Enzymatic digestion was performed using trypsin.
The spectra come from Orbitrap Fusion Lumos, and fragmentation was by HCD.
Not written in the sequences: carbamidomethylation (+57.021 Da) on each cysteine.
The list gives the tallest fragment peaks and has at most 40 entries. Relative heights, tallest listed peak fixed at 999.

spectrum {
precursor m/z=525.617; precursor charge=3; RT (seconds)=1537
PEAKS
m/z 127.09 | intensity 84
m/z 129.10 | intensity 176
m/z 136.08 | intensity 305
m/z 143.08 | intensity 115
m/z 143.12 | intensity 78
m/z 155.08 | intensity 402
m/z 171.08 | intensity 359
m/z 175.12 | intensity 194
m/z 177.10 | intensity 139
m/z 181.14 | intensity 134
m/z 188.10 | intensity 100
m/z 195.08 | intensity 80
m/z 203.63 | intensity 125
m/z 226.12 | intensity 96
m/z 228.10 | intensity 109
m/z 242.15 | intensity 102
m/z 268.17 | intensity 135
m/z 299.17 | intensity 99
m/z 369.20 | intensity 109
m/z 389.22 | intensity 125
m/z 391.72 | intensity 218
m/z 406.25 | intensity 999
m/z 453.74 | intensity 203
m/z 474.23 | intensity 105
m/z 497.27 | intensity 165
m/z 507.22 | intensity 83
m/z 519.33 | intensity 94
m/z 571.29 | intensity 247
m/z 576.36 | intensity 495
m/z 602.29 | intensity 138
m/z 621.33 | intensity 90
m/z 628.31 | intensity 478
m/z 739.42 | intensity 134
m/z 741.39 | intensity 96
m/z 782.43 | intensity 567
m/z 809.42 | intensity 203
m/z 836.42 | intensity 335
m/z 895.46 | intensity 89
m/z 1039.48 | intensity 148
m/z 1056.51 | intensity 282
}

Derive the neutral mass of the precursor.
First m/z − 1.00728, then × 3: 1573.829 Da.

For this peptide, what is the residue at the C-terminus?
R, arginine.

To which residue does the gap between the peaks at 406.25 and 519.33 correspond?
The residue matching the gap of 113.08 is leucine or isoleucine (L/I), residue mass 113.08.

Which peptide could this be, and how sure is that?
1) LTR[Label:13C(6)]DETNYGIPQR[Label:13C(6)] | firm

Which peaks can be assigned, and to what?
406.25 (y3); 576.36 (y5); 836.42 (b7); 136.08 (Y immonium); 1056.51 (b9); 1039.48 (b9-NH3); 268.17 (internal GIP); 739.42 (y6); 181.14 (y1); 203.63 (y3 2+); 389.22 (y3-NH3); 519.33 (y4); 621.33 (b5)

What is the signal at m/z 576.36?
The peak at m/z 576.36 is assigned to y5, which represents the last 5 residues (GIPQR), charge 1+.